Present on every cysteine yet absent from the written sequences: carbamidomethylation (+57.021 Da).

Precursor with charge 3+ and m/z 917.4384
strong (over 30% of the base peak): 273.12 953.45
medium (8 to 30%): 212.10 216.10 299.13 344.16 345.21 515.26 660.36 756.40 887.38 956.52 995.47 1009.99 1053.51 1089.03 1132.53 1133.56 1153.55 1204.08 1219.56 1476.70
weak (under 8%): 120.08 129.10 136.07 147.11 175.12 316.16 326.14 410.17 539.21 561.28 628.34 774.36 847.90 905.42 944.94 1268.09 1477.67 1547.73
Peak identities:
Imm-F	120.08
y1-H2O	129.10
Imm-Y	136.07
y1	147.11
int. PN	212.10
b2	216.10
b3	273.12
a4	316.16
b4-H2O	326.14
b4	344.16
y3	345.21
y5	561.28
y6	660.36
y15++	774.36
y16++	847.90
y18-NH3++	944.94
y18++	953.45
y9	995.47
y19++	1009.99
y20++	1053.51
y21++	1089.03
y10	1132.53
y22++	1153.55
y23++	1204.08
y11	1219.56
y25++	1268.09
y14	1476.70
y15	1547.73
Assignment: TNGATEASLPNFAGSLSHGYDVSEPTK
Match confidence: confident
PTMs: none
Formula: C118H180N32O44
Monoisotopic mass: 2749.2831 Da
Precursor error: +3.7 ppm
Explained intensity: 78%
Backbone bonds with an ion: 18 of 26
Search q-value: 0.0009
From protein: carbonic anhydrase (AXG93_1865s1160, A0A176WG83)
Protein positions: 105-131
Neutral mass: 2749.293 Da
Residues whose order the peaks leave open: T1-N2, P10-N11, G14-L16, G19-D21, S23-E24, P25-T26

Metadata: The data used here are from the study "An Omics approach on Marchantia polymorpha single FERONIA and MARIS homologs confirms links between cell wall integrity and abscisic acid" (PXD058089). Species: Marchantia polymorpha. Sample details: run type: fraction series; material: thallus with rhizoids; pooled conditions: Tak-1, Tak-2, Mpfer-1, Mpmri-1; extract: strong cation exchange fractionation; fraction: SCX fraction 7. The protein sample was treated with trypsin for digestion. MS/MS on Q Exactive Plus, fragmentation by HCD.